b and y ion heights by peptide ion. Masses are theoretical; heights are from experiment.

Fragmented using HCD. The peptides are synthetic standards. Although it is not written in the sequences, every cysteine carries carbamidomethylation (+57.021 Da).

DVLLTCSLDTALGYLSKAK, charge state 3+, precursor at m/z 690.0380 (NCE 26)
215.1026 / 290 <b2>
328.1867 / 240 <b3>
433.2769 / 20 <y4>
441.2708 / 60 <b4>
542.3184 / 10 <b5>
546.3610 / 20 <y5>
640.3665 / 20 <y12++>
683.8824 / 60 <y13++>
709.4243 / 10 <y6>
763.8978 / 230 <y14++>
766.4457 / 50 <y7>
814.4216 / 1000 <y15++>
870.9637 / 800 <y16++>
879.5298 / 20 <y8>
927.5057 / 770 <y17++>
950.5670 / 20 <y9>
1051.6146 / 30 <y10>
1166.6416 / 30 <y11>
1366.7577 / 30 <y13>

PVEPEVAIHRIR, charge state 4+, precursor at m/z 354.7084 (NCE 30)
175.1190 / 120 <y1>
197.1284 / 230 <b2>
288.2030 / 40 <y2>
291.1852 / 190 <y4++>
326.1711 / 440 <b3>
347.7272 / 240 <y5++>
383.2458 / 1000 <y6++>
423.2238 / 130 <b4>
432.7800 / 400 <y7++>
444.3041 / 20 <y3>
497.3012 / 40 <y8++>
552.2664 / 110 <b5>
581.3630 / 40 <y4>

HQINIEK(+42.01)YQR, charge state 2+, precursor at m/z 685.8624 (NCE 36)
175.1190 / 160 <y1>
266.1248 / 550 <b2>
303.1775 / 50 <y2>
379.2088 / 80 <b3>
466.2408 / 90 <y3>
493.2518 / 50 <b4>
606.3358 / 30 <b5>
636.3464 / 260 <y4>
735.3784 / 20 <b6>
765.3890 / 250 <y5>
878.4730 / 180 <y6>
905.4839 / 20 <b7>
992.5160 / 580 <y7>
1105.6000 / 1000 <y8>
1233.6586 / 470 <y9>

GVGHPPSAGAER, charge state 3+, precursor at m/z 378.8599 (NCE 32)
157.0972 / 130 <b2>
175.1190 / 490 <y1>
304.1616 / 140 <y2>
344.1747 / 280 <y7++>
351.1775 / 100 <b4>
375.1987 / 110 <y3>
392.7010 / 560 <y8++>
432.2201 / 470 <y4>
448.2303 / 50 <b5>
461.2305 / 80 <y9++>
503.2572 / 250 <y5>
590.2892 / 320 <y6>
632.3151 / 50 <b7>
687.3420 / 590 <y7>
784.3948 / 1000 <y8>

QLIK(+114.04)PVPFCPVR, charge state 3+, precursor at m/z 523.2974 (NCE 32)
175.1190 / 90 <y1>
186.1237 / 10 <y3++>
242.1499 / 70 <b2>
266.1390 / 10 <y4++>
355.2340 / 40 <b3>
371.2401 / 210 <y3>
388.1996 / 300 <y6++>
397.2502 / 10 <b6++>
486.2602 / 10 <y8++>
531.2708 / 300 <y4>
597.3719 / 20 <b4>
607.3292 / 30 <y9++>
678.3392 / 300 <y5>
775.3920 / 1000 <y6>
793.4930 / 20 <b6>
874.4604 / 20 <y7>
971.5131 / 100 <y8>

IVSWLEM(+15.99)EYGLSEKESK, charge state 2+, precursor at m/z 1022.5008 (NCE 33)
147.1128 / 63 <y1>
213.1598 / 667 <b2>
234.1448 / 476 <y2>
300.1918 / 492 <b3>
363.1874 / 222 <y3>
486.2711 / 286 <b4>
491.2824 / 492 <y4>
620.3250 / 302 <y5>
658.8055 / 48 <y11++>
707.3570 / 667 <y6>
779.8689 / 175 <y13++>
820.4411 / 238 <y7>
872.9086 / 79 <y14++>
877.4625 / 1000 <y8>
916.4246 / 397 <y15++>
1004.4758 / 63 <b8>
1040.5259 / 730 <y9>
1169.5685 / 381 <y10>
1316.6039 / 460 <y11>
1445.6465 / 413 <y12>
1558.7305 / 175 <y13>

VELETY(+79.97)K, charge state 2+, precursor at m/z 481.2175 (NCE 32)
147.1128 / 350 <y1>
229.1183 / 620 <b2>
390.1425 / 170 <y2>
491.1902 / 510 <y3>
620.2327 / 190 <y4>
733.3168 / 1000 <y5>
862.3594 / 260 <y6>

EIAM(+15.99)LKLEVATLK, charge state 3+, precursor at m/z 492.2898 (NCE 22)
147.1128 / 30 <y1>
243.1339 / 60 <b2>
260.1969 / 20 <y2>
266.1787 / 70 <y5++>
330.7000 / 20 <y6++>
361.2445 / 80 <y3>
387.2420 / 70 <y7++>
432.2816 / 240 <y4>
451.2895 / 260 <y8++>
507.8315 / 470 <y9++>
531.3501 / 340 <y5>
581.3492 / 360 <y10++>
616.8678 / 1000 <y11++>
660.3926 / 210 <y6>
673.4098 / 40 <y12++>
773.4767 / 110 <y7>

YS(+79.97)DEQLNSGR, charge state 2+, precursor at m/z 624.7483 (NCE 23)
175.1190 / 110 <y1>
232.1404 / 200 <y2>
319.1725 / 480 <y3>
331.0690 / 260 <b2>
433.2154 / 970 <y4>
446.0959 / 80 <b3>
546.2994 / 1000 <y5>
575.1385 / 170 <b4>
674.3580 / 620 <y6>
703.1971 / 80 <b5>
803.4006 / 330 <y7>
816.2811 / 60 <b6>
918.4276 / 430 <y8>
930.3241 / 80 <b7>
1085.4259 / 220 <y9>

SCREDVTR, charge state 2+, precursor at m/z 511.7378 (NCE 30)
175.1190 / 890 <y1>
248.0699 / 120 <b2>
276.1666 / 120 <y2>
375.2350 / 830 <y3>
388.2065 / 150 <y6++>
490.2620 / 240 <y4>
619.3046 / 350 <y5>
648.2406 / 1000 <b5>
747.3090 / 290 <b6>
848.3567 / 360 <b7>

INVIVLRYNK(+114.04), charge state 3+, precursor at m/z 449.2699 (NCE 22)
228.1343 / 1000 <b2>
261.1557 / 190 <y1>
327.2027 / 430 <b3>
347.6852 / 50 <y4++>
375.1987 / 40 <y2>
404.2272 / 80 <y5++>
440.2867 / 40 <b4>
453.7614 / 750 <y6++>
510.3035 / 630 <y7++>
538.2620 / 70 <y3>
539.3552 / 40 <b5>
559.8376 / 690 <y8++>
616.8591 / 580 <y9++>
694.3631 / 160 <y4>
807.4471 / 420 <y5>
906.5156 / 550 <y6>
1019.5997 / 190 <y7>

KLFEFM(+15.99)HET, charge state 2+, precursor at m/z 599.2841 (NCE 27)
120.0655 / 20 <y1>
242.1863 / 170 <b2>
249.1081 / 40 <y2>
267.1049 / 50 <y4++>
386.1670 / 200 <y3>
389.2547 / 80 <b3>
475.2336 / 380 <b7++>
478.6945 / 20 <y7++>
518.2973 / 60 <b4>
533.2025 / 80 <y4>
535.2366 / 20 <y8++>
539.7549 / 1000 <b8++>
665.3657 / 40 <b5>
680.2708 / 140 <y5>
809.3134 / 120 <y6>
812.4011 / 90 <b6>
949.4600 / 120 <b7>
956.3818 / 410 <y7>
1069.4659 / 200 <y8>

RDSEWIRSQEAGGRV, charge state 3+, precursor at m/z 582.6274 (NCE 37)
118.0863 / 143 <y1>
272.1353 / 371 <b2>
337.6483 / 57 <b5++>
359.1674 / 114 <b3>
388.2303 / 257 <y4>
459.2674 / 686 <y5>
472.2408 / 371 <b7++>
480.2545 / 86 <y9++>
488.2100 / 914 <b4>
515.7569 / 114 <b8++>
536.7965 / 114 <y10++>
579.7861 / 229 <b9++>
588.3100 / 428 <y6>
629.8362 / 543 <y11++>
644.3074 / 771 <b10++>
674.2892 / 1000 <b5>
679.8260 / 257 <b11++>
694.3575 / 171 <y12++>
708.3367 / 314 <b12++>
716.3686 / 200 <y7>
736.8475 / 628 <b13++>
737.8735 / 800 <y13++>
787.3734 / 400 <b6>
795.3870 / 486 <y14++>
803.4006 / 600 <y8>
943.4744 / 114 <b7>

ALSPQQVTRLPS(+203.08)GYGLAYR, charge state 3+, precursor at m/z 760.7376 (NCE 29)
175.1190 / 360 <y1>
185.1284 / 1000 <b2>
272.1605 / 570 <b3>
409.2194 / 50 <y3>
491.2774 / 80 <b9++>
547.8195 / 90 <b10++>
579.3250 / 170 <y5>
724.3988 / 150 <b7>
742.3882 / 60 <y6>
799.4097 / 150 <y7>
981.5476 / 150 <b9>
1048.5422 / 250 <y17++>
1094.6317 / 280 <b10>